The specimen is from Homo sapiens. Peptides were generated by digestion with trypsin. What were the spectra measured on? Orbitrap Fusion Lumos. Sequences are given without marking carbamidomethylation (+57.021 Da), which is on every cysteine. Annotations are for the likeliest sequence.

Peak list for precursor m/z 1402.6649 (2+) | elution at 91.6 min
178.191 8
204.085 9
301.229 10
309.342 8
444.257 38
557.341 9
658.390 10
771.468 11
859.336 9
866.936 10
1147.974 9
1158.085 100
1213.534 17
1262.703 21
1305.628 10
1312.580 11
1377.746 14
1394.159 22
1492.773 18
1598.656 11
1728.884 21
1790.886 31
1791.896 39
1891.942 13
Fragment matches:
444.26,y4
557.34,y5 +I
658.39,y6 +T
771.47,y7 +L
1262.70,y11
1377.75,y12 +D
1492.77,y13 +D
1728.88,y15 +HV
1891.94,y16 +Y
1158.09,y20²⁺
1312.58,b12
1394.16,precursor-NH3²⁺
Top hit: SGGCQPPQTYHVDDTNLYLTIPTAR (0.90)
Error: -3.0 ppm
Matched intensity: 63%
Bond coverage: 10 of 24
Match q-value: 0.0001
Taxon: Homo sapiens
Precursor neutral mass: 2803.315 Da
Peptide ends: one end was not made by the enzyme
Stretches of unproven order: S1-Q5, P6-T9, H11-V12, T15-Y18, P22-R25